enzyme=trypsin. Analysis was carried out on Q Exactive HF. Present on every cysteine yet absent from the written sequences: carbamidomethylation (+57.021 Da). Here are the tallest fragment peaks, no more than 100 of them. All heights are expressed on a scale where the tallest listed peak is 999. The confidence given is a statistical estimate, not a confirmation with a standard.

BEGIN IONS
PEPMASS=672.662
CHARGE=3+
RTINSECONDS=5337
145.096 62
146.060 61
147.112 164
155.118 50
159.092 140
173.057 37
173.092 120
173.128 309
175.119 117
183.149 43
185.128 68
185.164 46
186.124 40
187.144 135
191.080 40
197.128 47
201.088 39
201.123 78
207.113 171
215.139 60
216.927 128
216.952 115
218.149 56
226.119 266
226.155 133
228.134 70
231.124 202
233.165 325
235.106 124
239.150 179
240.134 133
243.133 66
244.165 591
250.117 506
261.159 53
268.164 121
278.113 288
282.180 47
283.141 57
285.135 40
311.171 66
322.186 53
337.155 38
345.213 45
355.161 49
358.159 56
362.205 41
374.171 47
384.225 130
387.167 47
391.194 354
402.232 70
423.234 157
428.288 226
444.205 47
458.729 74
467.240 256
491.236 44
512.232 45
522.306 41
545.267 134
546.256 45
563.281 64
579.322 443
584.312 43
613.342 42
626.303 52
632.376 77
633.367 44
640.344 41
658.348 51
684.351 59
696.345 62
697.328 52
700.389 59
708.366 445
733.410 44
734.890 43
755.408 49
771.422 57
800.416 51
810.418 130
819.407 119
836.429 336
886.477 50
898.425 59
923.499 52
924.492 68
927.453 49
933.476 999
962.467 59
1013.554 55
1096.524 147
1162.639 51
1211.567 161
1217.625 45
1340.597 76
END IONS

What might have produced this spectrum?
NYIATIEDYPQEGVTFR
Certainty: 99%
Alternative assignments: none in contention

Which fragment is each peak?
y8 = 933.476, a2 = 250.117, y6 = 708.366, y5 = 579.322, b3 = 391.194, y7 = 836.429, VT-CO internal = 173.128, b2 = 278.113, PQ internal = 226.119, y8++ = 467.240, y10 = 1211.567, y3 = 423.234, y9 = 1096.524, TI-CO internal = 187.144, b5-H2O = 545.267, AT internal = 173.092, y7-NH3 = 819.407, y1 = 175.119, VT internal = 201.123, y11 = 1340.597, y8-NH3++ = 458.729, IA internal = 185.128, IE internal = 243.133, b5 = 563.281, AT-CO internal = 145.096, TI internal = 215.139, IED internal = 358.159, y2 = 322.186, b6-H2O = 658.348, PQE internal = 355.161, TI-H2O internal = 197.128, b3-NH3 = 374.171, b5-NH3 = 546.256, y4 = 522.306

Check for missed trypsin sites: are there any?
No.

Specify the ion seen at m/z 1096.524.
The ion y9 accounts for m/z 1096.524: the last 9 residues (YPQEGVTFR), charge 1+.

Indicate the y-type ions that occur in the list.
y1, y2, y3, y4, y5, y6, y7, y8, y9, y10 and y11.